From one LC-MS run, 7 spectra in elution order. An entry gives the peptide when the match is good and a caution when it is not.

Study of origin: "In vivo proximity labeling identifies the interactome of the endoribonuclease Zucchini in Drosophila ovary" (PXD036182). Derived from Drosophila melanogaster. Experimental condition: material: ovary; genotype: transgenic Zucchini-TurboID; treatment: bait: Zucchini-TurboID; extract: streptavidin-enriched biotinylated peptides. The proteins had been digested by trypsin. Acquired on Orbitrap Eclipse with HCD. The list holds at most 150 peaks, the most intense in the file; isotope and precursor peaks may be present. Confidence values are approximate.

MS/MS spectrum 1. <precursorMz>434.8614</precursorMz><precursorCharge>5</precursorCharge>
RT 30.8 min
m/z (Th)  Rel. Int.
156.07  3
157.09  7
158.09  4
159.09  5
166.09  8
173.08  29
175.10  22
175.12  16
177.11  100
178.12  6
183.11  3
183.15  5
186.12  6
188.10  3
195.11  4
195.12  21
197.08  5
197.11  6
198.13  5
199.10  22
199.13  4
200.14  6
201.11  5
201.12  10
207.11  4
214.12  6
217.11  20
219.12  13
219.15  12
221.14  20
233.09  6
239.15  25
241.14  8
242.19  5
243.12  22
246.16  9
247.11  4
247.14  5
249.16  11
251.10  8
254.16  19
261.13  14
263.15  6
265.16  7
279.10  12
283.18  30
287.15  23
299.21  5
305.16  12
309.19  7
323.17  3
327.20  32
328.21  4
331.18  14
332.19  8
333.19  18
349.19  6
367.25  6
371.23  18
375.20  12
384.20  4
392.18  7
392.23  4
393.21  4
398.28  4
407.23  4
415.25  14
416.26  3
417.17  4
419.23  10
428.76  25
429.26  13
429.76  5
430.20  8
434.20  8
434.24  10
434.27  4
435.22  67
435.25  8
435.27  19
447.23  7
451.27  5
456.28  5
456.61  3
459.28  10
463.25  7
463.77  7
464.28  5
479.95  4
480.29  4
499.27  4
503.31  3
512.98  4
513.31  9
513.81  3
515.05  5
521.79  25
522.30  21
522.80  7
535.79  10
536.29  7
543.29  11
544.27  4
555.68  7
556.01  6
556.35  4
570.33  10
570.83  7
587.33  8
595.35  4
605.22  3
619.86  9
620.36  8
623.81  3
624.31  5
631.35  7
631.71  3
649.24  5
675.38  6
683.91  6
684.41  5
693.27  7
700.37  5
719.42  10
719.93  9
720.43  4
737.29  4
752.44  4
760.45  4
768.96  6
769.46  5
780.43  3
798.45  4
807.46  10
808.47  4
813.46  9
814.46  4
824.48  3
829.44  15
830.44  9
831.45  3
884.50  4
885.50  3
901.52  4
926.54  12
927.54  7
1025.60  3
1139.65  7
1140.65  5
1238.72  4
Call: LYDIKVAKVNVLIRPDGQK at M+1
Certainty: 90%
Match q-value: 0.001
Measured neutral mass: 2169.271 Da (M+1 peak)
Annotation:
415.25,b11+++
926.54,y8+
249.16,a2+
719.42,y13++
570.33,y10++
619.86,y11++
813.46,y7+
719.93,y13++ isotope
513.31,y9++
620.36,y11++ isotope
332.19,y3+
1139.65,y10+
570.83,y10++ isotope
392.18,b3+
927.54,y8+ isotope
463.77,y8++
555.68,y15+++
683.91,y12++
556.01,y15+++ isotope
768.96,y14++
456.28,y12+++
684.41,y12++ isotope
464.28,y8++ isotope
769.46,y14++ isotope
700.37,y6+
1140.65,y10+ isotope
480.29,y13+++ isotope
720.43,y13++ 2nd isotope
814.46,y7+ isotope
1238.72,y11+
556.35,y15+++ 2nd isotope
479.95,y13+++
407.23,y7++
760.45,y14-NH3++
512.98,y14+++
544.27,y5+
1025.60,y9+
631.71,y17+++
456.61,y12+++ isotope
513.81,y9++ isotope

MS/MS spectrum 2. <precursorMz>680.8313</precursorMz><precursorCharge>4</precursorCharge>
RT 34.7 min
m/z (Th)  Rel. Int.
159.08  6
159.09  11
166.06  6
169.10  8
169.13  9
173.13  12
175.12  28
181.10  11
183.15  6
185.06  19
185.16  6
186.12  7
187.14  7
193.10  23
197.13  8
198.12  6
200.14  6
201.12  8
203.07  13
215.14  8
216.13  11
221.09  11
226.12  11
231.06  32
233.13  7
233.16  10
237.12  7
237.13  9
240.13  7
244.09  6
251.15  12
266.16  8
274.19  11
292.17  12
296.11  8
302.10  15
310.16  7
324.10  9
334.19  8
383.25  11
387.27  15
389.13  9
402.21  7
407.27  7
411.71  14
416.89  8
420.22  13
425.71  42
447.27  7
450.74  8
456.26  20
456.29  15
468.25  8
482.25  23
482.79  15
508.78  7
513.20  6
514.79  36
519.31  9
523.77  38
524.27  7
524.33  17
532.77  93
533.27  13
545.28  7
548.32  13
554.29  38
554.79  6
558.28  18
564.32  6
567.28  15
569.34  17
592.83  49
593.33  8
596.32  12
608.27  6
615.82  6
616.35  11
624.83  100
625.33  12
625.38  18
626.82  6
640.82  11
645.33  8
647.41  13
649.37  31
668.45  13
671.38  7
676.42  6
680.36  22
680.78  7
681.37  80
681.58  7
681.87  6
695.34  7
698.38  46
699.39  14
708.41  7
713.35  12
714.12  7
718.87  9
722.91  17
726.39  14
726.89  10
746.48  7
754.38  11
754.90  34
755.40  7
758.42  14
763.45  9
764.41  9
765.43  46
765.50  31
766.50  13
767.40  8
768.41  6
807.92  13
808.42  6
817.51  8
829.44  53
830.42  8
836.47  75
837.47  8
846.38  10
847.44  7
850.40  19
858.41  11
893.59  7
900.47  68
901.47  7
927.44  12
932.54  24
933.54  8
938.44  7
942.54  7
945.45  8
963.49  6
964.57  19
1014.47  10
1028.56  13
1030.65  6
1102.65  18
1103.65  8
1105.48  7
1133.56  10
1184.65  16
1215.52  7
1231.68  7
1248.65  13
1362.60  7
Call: IRADIEC[+57.0215]SC[+57.0215]YGYEGIDAVKASLTK at M+1
Certainty: 90%
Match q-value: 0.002
Measured neutral mass: 2719.296 Da (M+1 peak)
Annotation:
698.38,b6+
932.54,y9+
456.26,b4+
1102.65,y11+
569.34,b5+
726.39,y14++
699.39,b6+ isotope
647.41,y6+
807.92,y15++
927.44,b8-H2O+
616.35,y12++
858.41,b7+
726.89,y14++ isotope
519.31,y5+
933.54,y9+ isotope
1103.65,y11+ isotope
817.51,y8+
830.42,a7+
945.45,b8+
1105.48,b9+
746.48,y7+
1231.68,y12+
808.42,y15++ isotope

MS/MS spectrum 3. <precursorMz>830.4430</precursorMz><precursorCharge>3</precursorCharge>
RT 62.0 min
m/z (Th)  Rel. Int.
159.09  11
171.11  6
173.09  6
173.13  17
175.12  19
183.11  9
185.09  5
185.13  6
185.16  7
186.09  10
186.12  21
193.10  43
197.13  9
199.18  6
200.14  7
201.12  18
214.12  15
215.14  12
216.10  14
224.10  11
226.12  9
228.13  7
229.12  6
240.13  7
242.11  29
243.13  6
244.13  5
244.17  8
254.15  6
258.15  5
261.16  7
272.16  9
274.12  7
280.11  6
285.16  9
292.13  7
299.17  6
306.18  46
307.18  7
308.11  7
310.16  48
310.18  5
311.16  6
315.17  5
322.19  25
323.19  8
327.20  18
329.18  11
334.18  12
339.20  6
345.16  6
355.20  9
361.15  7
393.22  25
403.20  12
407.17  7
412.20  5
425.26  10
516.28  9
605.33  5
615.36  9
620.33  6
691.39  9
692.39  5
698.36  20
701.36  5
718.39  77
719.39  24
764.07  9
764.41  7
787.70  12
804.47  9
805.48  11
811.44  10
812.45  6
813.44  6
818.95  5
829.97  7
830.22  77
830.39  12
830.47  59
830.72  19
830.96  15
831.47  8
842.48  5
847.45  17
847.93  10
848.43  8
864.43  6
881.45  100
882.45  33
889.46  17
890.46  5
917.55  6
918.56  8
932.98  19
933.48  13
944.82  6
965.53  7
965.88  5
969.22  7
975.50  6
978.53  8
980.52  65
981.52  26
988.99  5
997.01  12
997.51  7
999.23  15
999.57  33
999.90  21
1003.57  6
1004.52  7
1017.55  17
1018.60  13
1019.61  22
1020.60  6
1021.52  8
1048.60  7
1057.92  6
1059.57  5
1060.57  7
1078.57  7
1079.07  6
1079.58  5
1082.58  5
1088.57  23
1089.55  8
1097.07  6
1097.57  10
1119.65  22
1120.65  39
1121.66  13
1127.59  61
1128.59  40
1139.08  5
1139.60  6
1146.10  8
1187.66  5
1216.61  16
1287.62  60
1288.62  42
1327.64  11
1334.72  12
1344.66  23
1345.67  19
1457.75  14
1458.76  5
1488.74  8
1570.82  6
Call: [+57.0215]-YLSIAVSQLIQQNYISADHLR
Certainty: 70%
Measured neutral mass: 2488.307 Da
Annotation:
306.18,a2+
193.10,a1+
719.39,y19+++
1344.66,y11+
698.36,y6+
1345.67,y11+ isotope
175.12,y1+
1216.61,y10+
1457.75,y12+
334.18,b2+
403.20,b3-H2O+
1327.64,y11-NH3+
811.44,y7+
425.26,y3+
516.28,b4-H2O+
978.53,y17++
1078.57,y19++
307.18,a2+ isotope
1570.82,y13+
812.45,y7+ isotope
1079.07,y19++ isotope
605.33,b5+
1458.76,y12+ isotope
1079.58,y19++ 2nd isotope

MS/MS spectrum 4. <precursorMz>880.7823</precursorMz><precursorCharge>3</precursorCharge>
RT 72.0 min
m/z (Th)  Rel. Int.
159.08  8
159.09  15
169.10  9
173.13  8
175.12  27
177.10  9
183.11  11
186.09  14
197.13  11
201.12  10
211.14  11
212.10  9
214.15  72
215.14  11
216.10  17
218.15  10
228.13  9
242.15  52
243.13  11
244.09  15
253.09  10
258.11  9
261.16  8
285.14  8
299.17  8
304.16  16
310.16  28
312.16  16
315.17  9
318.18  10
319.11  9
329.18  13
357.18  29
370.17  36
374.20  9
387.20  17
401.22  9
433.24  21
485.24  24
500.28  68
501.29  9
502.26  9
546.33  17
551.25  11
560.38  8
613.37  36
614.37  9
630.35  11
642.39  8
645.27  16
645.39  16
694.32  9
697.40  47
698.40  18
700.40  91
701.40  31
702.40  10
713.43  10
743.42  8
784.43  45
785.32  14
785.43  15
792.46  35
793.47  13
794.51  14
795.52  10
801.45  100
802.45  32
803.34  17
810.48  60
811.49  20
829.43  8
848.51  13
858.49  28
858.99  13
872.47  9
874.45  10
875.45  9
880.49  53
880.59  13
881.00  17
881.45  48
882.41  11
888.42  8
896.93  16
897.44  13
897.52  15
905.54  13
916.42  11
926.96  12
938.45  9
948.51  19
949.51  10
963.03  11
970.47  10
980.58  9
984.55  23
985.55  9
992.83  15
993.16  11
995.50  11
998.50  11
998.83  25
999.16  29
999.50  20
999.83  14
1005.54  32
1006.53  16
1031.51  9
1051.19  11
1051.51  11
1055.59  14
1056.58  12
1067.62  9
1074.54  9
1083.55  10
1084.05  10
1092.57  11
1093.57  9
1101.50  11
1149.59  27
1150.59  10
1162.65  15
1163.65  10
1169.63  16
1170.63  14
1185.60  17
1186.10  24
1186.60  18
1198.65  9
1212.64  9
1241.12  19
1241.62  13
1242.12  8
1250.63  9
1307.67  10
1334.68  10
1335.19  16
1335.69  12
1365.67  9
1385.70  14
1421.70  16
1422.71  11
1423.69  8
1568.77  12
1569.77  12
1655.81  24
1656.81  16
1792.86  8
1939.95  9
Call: IESC[+57.0215]TEQSLELSVEQIFVISQAK at M+2
Certainty: 90%
Measured neutral mass: 2639.325 Da (M+2 peak)
Annotation:
792.46,y7+
433.24,y4+
546.33,y5+
312.16,b3-H2O+
645.39,y6+
1162.65,y10+
329.18,y3-NH3+
905.54,y8+
793.47,y7+ isotope
243.13,b2+
215.14,a2+
1163.65,y10+ isotope
218.15,y2+
201.12,y2-NH3+

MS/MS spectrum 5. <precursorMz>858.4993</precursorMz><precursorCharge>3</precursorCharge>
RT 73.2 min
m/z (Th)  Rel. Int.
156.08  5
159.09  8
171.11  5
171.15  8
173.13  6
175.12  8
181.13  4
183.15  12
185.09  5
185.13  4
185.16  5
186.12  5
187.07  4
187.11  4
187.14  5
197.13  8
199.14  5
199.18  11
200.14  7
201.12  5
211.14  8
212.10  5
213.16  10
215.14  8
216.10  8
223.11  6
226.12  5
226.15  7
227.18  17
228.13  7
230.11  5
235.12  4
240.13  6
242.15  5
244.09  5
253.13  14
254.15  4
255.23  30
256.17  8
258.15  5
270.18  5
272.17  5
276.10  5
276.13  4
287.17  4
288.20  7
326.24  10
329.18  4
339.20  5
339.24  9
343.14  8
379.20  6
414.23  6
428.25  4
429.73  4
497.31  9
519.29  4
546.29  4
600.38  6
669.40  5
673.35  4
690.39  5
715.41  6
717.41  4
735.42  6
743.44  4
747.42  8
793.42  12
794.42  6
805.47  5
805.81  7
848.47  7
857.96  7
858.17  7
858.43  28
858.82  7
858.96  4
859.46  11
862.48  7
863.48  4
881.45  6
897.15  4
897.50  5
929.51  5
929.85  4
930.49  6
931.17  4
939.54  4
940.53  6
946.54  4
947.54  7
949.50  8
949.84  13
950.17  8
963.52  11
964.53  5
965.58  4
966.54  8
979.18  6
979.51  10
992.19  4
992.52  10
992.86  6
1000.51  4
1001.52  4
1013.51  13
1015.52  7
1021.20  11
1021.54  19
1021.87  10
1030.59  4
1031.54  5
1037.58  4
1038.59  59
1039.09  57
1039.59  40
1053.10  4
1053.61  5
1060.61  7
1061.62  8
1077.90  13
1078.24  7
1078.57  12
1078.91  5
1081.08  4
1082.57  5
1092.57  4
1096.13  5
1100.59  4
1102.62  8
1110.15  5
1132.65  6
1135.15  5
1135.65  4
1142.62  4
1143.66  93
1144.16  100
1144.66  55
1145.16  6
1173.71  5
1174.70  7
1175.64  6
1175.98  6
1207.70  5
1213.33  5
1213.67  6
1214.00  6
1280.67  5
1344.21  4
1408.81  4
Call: SAKPIPVMILGVLIGRKSYSWTR at M+1
Certainty: 60%
Measured neutral mass: 2572.476 Da (M+1 peak)
Annotation:
1144.16,y20++ isotope
1143.66,y20++
1038.59,y18++
1039.09,y18++ isotope
1144.66,y20++ 2nd isotope
1039.59,y18++ 2nd isotope
326.24,internal VLI
339.24,internal KPI
497.31,b5+
175.12,y1+
159.09,imm(W)
858.17,precursor+++
805.81,y21+++ isotope
1145.16,y20++ 3rd isotope
379.20,internal KSY
940.53,y16++
270.18,internal LGV
1135.15,y20-NH3++
1207.70,y21++
805.47,y21+++
287.17,b3+
1135.65,y20-NH3++ isotope

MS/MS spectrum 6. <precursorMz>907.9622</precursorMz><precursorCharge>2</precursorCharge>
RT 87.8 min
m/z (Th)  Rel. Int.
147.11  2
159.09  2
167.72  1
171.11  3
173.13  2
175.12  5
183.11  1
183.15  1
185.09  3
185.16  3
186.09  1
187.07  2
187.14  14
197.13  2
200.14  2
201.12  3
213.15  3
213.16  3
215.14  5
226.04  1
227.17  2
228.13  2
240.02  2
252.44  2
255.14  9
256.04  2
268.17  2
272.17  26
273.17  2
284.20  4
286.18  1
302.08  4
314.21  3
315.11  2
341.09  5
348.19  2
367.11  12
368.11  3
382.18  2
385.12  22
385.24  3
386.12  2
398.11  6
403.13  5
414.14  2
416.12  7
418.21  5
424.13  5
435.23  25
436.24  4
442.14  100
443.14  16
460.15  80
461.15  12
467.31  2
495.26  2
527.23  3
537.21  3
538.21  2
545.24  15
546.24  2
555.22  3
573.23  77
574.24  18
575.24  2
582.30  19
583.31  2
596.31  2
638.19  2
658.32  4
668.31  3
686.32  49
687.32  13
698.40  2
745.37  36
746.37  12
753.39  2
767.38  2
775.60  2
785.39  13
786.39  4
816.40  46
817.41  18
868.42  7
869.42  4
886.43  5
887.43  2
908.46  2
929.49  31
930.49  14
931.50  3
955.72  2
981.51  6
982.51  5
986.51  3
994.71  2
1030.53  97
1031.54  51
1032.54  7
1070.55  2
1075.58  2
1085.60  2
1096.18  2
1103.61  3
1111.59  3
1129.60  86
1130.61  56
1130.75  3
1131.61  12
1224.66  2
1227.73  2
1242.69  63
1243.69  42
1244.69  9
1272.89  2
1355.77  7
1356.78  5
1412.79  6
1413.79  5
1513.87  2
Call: C[+39.9949]GTTGLLVTLAYFYPR
Certainty: 70%
Measured neutral mass: 1813.910 Da
Annotation:
442.14,b5-H2O+
1030.53,y8+
1129.60,y9+
460.15,b5+
573.23,b6+
1242.69,y10+
1130.61,y9+ isotope
1031.54,y8+ isotope
686.32,b7+
816.40,y6+
1243.69,y10+ isotope
745.37,y5+
929.49,y7+
272.17,y2+
435.23,y3+
385.12,b4-H2O+
582.30,y4+
574.24,b6+ isotope
817.41,y6+ isotope
443.14,b5-H2O+ isotope
545.24,a6+
187.14,internal TL-CO
930.49,y7+ isotope
687.32,b7+ isotope
785.39,b8+
461.15,b5+ isotope
1131.61,y9+ 2nd isotope
746.37,y5+ isotope
1244.69,y10+ 2nd isotope
255.14,y2-NH3+
1355.77,y11+
868.42,b9-H2O+
1032.54,y8+ 2nd isotope
981.51,b10-H2O+
1412.79,y12+
175.12,y1+
215.14,internal TL
418.21,y3-NH3+
982.51,b10-H2O+ isotope
886.43,b9+
403.13,b4+
1413.79,y12+ isotope
1356.78,y11+ isotope
786.39,b8+ isotope
869.42,b9-H2O+ isotope
658.32,a7+
284.20,internal GLL
436.24,y3+ isotope
302.08,b3+
185.16,internal LV-CO
201.12,internal VT
314.21,internal LVT
213.16,internal LV
385.24,internal TGLL
931.50,y7+ 2nd isotope
668.31,b7-H2O+
1111.59,y9-H2O+
171.11,internal GL
555.22,b6-H2O+
583.31,y4+ isotope
386.12,b4-H2O+ isotope
546.24,a6+ isotope
575.24,b6+ 2nd isotope
382.18,internal AYF
273.17,y2+ isotope
495.26,internal LAYF
1070.55,b11+
887.43,b9+ isotope
268.17,internal TLA-H2O
197.13,internal TL-H2O
227.17,internal LL
173.13,internal VT-CO
286.18,internal TLA
183.11,internal VT-H2O

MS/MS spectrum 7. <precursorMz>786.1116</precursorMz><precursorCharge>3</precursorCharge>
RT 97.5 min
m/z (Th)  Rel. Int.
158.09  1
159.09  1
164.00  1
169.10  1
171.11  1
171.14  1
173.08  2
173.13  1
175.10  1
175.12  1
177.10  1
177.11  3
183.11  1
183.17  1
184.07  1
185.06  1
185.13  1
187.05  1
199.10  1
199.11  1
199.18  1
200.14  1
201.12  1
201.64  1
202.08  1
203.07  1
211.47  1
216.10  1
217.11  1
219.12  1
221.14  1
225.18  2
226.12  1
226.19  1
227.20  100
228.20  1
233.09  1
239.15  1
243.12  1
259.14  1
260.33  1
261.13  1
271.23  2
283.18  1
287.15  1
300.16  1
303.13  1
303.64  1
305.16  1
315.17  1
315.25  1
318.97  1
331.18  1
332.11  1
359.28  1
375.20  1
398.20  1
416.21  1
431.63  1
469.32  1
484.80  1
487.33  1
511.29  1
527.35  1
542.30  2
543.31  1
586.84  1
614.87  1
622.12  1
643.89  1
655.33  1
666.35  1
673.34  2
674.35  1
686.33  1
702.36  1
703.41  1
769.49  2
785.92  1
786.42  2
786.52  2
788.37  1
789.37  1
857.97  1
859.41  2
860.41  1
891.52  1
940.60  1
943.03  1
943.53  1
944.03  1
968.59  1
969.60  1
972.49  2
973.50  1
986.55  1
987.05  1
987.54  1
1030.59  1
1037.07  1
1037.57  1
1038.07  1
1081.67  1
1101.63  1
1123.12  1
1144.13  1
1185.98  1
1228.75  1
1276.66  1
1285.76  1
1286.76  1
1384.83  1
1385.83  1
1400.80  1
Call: IGITSGIGRLIFGVIADMPGVNR
Certainty: 60%
Measured neutral mass: 2355.313 Da
Annotation:
859.41,y8+
542.30,y5+
673.34,y6+
972.49,y9+
788.37,y7+
1384.83,b14+
1037.57,y20++ isotope
860.41,y8+ isotope
1037.07,y20++
1285.76,b13+
987.05,y19++ isotope
986.55,y19++
987.54,y19++ 2nd isotope
968.59,b10+
1385.83,b14+ isotope
1286.76,b13+ isotope
1038.07,y20++ 2nd isotope
857.97,y16++
943.53,y18++ isotope
789.37,y7+ isotope
674.35,y6+ isotope
973.50,y9+ isotope
1081.67,b11+
1228.75,b12+
543.31,y5+ isotope
969.60,b10+ isotope
943.03,y18++
175.12,y1+
171.11,b2+
484.80,b10++
614.87,b12++
940.60,a10+
511.29,b6-H2O+
158.09,y1-NH3+